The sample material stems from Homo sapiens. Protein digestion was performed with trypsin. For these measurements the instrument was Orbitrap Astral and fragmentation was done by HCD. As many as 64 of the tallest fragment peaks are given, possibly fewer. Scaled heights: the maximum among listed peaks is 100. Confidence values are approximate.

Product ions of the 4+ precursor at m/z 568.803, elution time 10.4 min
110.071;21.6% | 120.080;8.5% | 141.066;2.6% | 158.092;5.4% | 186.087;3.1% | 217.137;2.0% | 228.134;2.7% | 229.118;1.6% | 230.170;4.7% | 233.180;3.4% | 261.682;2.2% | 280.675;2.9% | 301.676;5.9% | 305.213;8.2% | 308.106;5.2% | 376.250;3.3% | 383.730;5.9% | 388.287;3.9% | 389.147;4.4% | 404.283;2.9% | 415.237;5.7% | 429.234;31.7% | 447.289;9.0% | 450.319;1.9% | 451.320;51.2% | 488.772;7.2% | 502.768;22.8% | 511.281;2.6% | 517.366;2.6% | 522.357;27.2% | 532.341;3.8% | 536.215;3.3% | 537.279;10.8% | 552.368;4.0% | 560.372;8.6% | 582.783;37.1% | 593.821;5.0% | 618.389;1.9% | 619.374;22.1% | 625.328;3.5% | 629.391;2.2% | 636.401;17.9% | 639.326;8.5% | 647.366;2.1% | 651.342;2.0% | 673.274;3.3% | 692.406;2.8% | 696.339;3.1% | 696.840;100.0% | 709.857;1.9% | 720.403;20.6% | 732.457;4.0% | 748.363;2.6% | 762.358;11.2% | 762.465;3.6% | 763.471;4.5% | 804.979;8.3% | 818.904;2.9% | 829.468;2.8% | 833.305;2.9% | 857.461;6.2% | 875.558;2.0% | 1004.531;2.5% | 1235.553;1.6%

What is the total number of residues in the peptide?
Residues: 14.

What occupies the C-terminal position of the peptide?
Lysine [K].

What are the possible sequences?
{"(tmtpro)-AALC(cam)HFC(cam)IDMLNAK(tmtpro)": 0.99}

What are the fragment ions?
ion	m/z
imm H	110.071
imm F	120.080
int NA-CO	158.092
int NA	186.087
int LN	228.134
int ID	229.118
y2++	261.682
tag ion	305.213
int FC(cam)	308.106
b1	376.250
int C(cam)ID	389.147
b5++	429.234
b2	447.289
y1	451.320
b6++	502.768
y2	522.357
int FC(cam)ID	536.215
b3	560.372
b7++	582.783
y3-H2O	618.389
y3-NH3	619.374
y3	636.401
b8++	639.326
a4	692.406
b9++	696.840
b4	720.403
y4-NH3	732.457
b10++	762.358
b11++	818.904
a5	829.468
b5	857.461
b6	1004.531

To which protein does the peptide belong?
Alpha-soluble NSF attachment protein (NAPA, P54920), residues 209 to 222.